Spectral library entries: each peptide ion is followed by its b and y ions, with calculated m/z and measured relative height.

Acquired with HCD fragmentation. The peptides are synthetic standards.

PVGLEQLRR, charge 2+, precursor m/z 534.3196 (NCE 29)
175.119 100 y1
197.128 32 b2
254.150 19 b3
367.234 6 b4
436.259 34 y7^2
485.793 30 y8^2
496.277 7 b5
572.363 24 y4
701.405 13 y5
871.511 38 y7
893.520 59 b8
970.579 7 y8

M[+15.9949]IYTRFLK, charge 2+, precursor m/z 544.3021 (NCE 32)
147.113 47 y1
260.197 9 y2
261.127 15 b2
341.173 3 b5^2
407.265 3 y3
414.242 10 y6^2
414.707 4 b6^2
424.190 6 b3
563.366 6 y4
664.414 29 y5
827.477 100 y6
940.561 11 y7
941.491 15 b7

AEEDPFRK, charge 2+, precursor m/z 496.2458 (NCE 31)
147.113 2 y1
201.087 51 b2
274.171 17 y4^2
303.214 2 y2
330.130 5 b3
331.685 3 y5^2
396.206 8 y6^2
423.193 1 b7^2
445.157 5 b4
450.282 3 y3
460.727 10 y7^2
547.335 100 y4
662.362 20 y5
791.405 42 y6
845.379 2 b7
920.447 4 y7

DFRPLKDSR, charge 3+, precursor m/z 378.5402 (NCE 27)
175.119 7 y1
189.093 1 y3^2
210.106 7 b3^2
253.140 9 y4^2
258.632 2 b4^2
262.151 100 y2
263.103 3 b2
309.682 1 y5^2
315.174 1 b5^2
358.208 12 y6^2
377.178 93 y3
419.204 35 b3
436.259 29 y7^2
480.251 1 b8^2
505.273 21 y4
509.793 13 y8^2
516.257 6 b4
618.357 4 y5
629.341 18 b5
715.410 2 y6
757.436 3 b6

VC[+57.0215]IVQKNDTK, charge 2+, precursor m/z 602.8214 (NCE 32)
147.113 32 y1
248.160 49 y2
260.106 100 b2
373.190 38 b3
472.259 11 b4
473.272 8 y8^2
477.230 13 y4
553.287 54 y9^2
600.317 6 b5
605.325 13 y5
733.384 25 y6
832.452 62 y7
945.536 62 y8
957.482 25 b8
1105.567 7 y9

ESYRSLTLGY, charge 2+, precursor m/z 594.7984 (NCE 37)
182.081 100 y1
217.082 2 b2
239.103 65 y2
352.187 3 y3
368.685 1 b6^2
380.145 1 b3
419.209 1 b7^2
536.246 12 b4
623.278 9 b5
736.362 13 b6
837.410 48 b7
950.494 18 b8
972.515 6 y8
1007.516 26 b9
1059.547 2 y9

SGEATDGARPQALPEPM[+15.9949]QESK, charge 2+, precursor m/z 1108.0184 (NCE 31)
145.061 2 b2
147.113 7 y1
234.145 30 y2
274.103 10 b3
345.140 6 b4
363.187 14 y3
491.246 20 y4
561.215 5 b6
571.265 3 b12^2
627.807 2 b13^2
638.281 6 y5
689.274 2 b8
735.334 82 y6
827.914 49 y15^2
845.375 36 b9
864.377 5 y7
961.430 47 y8
971.470 5 y18^2
1035.992 3 y19^2
1070.486 10 b11
1074.514 7 y9
1141.523 20 b12
1145.551 4 y10
1254.607 100 b13
1351.660 5 b14
1370.662 8 y12
1480.703 97 b15
1724.791 4 b17

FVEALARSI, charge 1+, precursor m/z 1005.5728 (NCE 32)
247.144 31 b2
375.235 15 y3
376.187 38 b3
446.272 11 y4
447.224 76 b4
559.356 8 y5
560.308 28 b5
630.393 100 y6
631.345 14 b6
787.446 70 b7
858.504 4 y8
874.478 20 b8

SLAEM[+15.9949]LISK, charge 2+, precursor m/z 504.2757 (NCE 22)
147.113 4 y1
201.123 66 b2
234.145 17 y2
272.160 11 b3
347.229 4 y3
368.699 1 y6^2
401.203 2 b4
404.218 23 y7^2
460.313 3 y4
460.760 8 y8^2
548.238 1 b5
607.348 7 y5
661.323 3 b6
736.391 18 y6
774.407 4 b7
807.428 100 y7
861.439 1 b8
920.512 1 y8

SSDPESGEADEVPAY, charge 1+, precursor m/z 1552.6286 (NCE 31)
290.098 10 b3
350.171 57 y3
449.239 13 y4
516.194 12 b5
603.226 28 b6
660.247 29 b7
789.290 70 b8
860.327 49 b9
975.354 23 b10
1104.396 100 b11
1203.465 82 b12

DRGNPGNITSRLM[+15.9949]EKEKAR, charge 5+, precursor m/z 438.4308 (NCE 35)
175.119 36 y1
187.629 1 y3^2
222.104 3 b4^2
246.156 9 y2
252.150 2 y4^2
270.630 7 b5^2
272.135 5 b2
299.141 12 b6^2
316.198 7 y5^2
329.157 10 b3
356.162 2 b7^2
374.251 16 y3
380.719 1 y6^2
390.199 4 b11^3
412.704 2 b8^2
421.899 10 y10^3
443.200 100 b4
455.582 41 y11^3
493.277 19 y12^3
503.294 22 y4
510.779 2 y8^2
531.291 9 y13^3
550.298 8 y14^3
588.830 2 y9^2
597.274 10 b6
631.389 4 y5
632.346 11 y10^2
682.869 36 y11^2
711.317 8 b7
739.411 4 y12^2
760.431 2 y6

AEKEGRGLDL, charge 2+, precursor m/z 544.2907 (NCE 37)
132.102 9 y1
201.087 17 b2
247.129 10 y2
444.251 28 y8^2
458.225 6 b4
478.743 8 b9^2
508.772 2 y9^2
630.357 60 y6
671.347 3 b6
759.400 100 y7
887.495 61 y8
956.480 5 b9
1016.537 5 y9